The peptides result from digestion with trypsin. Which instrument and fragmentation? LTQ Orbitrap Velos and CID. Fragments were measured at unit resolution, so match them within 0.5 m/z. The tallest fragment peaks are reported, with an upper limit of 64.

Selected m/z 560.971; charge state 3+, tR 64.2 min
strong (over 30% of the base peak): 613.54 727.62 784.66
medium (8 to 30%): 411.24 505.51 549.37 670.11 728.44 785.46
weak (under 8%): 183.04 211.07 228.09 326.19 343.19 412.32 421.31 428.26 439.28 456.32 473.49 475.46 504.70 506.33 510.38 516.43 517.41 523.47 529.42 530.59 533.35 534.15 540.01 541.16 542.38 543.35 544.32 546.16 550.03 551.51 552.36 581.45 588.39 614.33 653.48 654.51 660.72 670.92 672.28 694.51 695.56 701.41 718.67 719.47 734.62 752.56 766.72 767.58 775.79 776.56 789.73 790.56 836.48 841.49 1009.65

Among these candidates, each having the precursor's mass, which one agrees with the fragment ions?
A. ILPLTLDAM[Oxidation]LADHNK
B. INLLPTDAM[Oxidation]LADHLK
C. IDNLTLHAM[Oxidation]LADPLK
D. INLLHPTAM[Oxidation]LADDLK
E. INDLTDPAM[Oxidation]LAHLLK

E
Matches (b and y ions) = 4 for A, 7 for B, 9 for C, 11 for D and 17 for E.

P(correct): 0.99
Labelled peaks: 228.09: b2; 343.19: b3; 439.28: b4-NH3; 456.32: b4; 505.51: y9²⁺; 510.38: y4; 581.45: y5; 613.54: y11²⁺; 670.11: y12²⁺; 694.51: y6; 727.62: y13²⁺; 784.66: y14²⁺; 1009.65: y9